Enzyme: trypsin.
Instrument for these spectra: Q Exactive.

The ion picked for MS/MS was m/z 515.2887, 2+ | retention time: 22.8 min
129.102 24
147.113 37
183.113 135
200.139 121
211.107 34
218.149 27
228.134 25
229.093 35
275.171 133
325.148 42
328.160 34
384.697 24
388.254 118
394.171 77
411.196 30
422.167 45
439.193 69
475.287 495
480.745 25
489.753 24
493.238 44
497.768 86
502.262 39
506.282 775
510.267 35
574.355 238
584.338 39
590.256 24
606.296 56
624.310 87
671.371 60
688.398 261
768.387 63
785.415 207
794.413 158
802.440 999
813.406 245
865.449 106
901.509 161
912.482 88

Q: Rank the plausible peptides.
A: QVNNVSLGAK
Match probability: 99%
Alternatives: -

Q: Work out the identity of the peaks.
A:
802.440 y8
506.282 precursor-H2O 2+
475.287 y5
688.398 y7
574.355 y6
785.415 y8-NH3
901.509 y9
794.413 b8-H2O
275.171 y3
200.139 a2
388.254 y4
865.449 b9-H2O
624.310 b6-H2O
439.193 b4-NH3
671.371 y7-NH3
325.148 b3-NH3
147.113 y1
229.093 NN internal
211.107 b2-NH3
328.160 VNN internal
218.149 y2
228.134 b2
129.102 y1-H2O

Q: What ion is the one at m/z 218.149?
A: m/z 218.149 is y2: the last 2 residues (AK), charge 1+.

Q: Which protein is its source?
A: RRM domain-containing protein (KY290_030264, A0ABQ7UN42), residues 7 to 16; number of other genes with the same peptide: 1.

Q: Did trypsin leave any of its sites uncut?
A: Zero missed sites.